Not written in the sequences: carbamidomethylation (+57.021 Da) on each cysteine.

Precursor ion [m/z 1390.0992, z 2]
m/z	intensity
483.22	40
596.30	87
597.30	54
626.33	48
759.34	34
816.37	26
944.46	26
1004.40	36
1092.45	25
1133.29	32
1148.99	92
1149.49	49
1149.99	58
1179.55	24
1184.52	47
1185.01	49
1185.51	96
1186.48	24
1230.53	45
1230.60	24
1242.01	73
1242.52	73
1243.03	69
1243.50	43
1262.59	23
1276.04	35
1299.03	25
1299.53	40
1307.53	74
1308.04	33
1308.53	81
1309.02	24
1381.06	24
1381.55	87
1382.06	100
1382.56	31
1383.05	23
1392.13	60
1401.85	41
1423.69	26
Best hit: ETLEDIDKNGDGFVDQDEYIADMF
Est. probability: 90%
Formula: C120H175N27O47S
Theoretical neutral mass: 2778.1854 Da
Error: -0.6 ppm
Share of listed intensity explained: 16%
Bonds covered: 6 of 23
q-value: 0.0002
Protein: Reticulocalbin-1 (RCN1, Q15293)
Protein positions: 210-233
Taxon: Homo sapiens
Peak labels:
y4: 483.22
y5: 596.30
y6: 759.34
b7: 816.37
b8: 944.46
b19²⁺: 1092.45
b11: 1230.53
precursor-H2O²⁺: 1381.06

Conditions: The sample was sourced from Homo sapiens. The proteins underwent chymotrypsin digestion. Run on timsTOF Pro 2. Fragment m/z values are accurate only to about 0.5.